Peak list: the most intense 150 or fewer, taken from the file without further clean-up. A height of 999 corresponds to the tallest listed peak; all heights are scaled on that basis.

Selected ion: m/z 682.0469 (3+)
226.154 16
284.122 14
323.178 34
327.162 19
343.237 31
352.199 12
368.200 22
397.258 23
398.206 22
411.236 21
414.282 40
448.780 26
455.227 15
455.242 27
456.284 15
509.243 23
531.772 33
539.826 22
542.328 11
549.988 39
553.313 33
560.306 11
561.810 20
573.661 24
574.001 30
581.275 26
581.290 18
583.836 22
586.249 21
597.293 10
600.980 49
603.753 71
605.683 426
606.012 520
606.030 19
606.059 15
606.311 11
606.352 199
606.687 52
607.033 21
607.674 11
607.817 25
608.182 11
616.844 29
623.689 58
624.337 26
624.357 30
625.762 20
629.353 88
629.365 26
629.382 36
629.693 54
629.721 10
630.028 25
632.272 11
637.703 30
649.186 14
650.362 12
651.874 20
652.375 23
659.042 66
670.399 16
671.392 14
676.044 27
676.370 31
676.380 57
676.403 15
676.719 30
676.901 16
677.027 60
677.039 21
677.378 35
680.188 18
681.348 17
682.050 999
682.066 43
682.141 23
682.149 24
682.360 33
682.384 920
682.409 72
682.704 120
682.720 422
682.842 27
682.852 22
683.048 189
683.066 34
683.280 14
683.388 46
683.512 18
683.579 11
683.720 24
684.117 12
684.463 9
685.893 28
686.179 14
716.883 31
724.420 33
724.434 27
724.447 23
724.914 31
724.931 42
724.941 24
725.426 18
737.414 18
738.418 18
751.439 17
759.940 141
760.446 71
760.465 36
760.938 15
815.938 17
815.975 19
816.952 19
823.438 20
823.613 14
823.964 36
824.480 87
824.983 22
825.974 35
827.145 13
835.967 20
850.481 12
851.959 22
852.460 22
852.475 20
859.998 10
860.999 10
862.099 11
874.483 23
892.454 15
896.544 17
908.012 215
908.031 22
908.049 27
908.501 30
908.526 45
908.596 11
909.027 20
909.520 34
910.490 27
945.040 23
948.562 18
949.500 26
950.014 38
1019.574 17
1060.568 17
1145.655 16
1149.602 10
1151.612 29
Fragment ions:
m/z 327.162: b4
m/z 343.237: y3
m/z 398.206: b5
m/z 509.243: b6-NH3
m/z 542.328: y5
m/z 597.293: b7
m/z 629.353: y20+++
m/z 629.693: y20+++ isotope
m/z 630.028: y20+++ 2nd isotope
m/z 670.399: y7
m/z 676.044: precursor-H2O+++
m/z 676.370: precursor-NH3+++
m/z 676.380: precursor-H2O+++ isotope
m/z 676.719: precursor-H2O+++ 2nd isotope
m/z 682.050: precursor+++
m/z 724.420: y15++
m/z 751.439: y16-NH3++
m/z 759.940: y16++
m/z 760.446: y16++ isotope
m/z 815.938: b18++
m/z 823.964: y17++
m/z 908.012: y19++
m/z 949.500: b21++
m/z 1060.568: b12-H2O
m/z 1149.602: b13
Interpretation: ASAPAQAPKGAQAPKGAQAPVK, probability 0.90
Modifications: none
Elemental formula: C89H150N28O27
Error: -1.8 ppm
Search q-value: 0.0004
Source protein: Large ribosomal subunit protein eL29 (Rpl29, P47915)
Residues the ladder does not order: A1-S2, P8-A13, P14-K15, G16-A17, P20-V21

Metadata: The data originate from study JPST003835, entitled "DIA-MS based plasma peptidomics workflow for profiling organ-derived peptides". Derived from Mus musculus. The sample: material: liver; extract: endogenous peptide extract. Enzyme: none (no digestion step). Instrument used: timsTOF HT.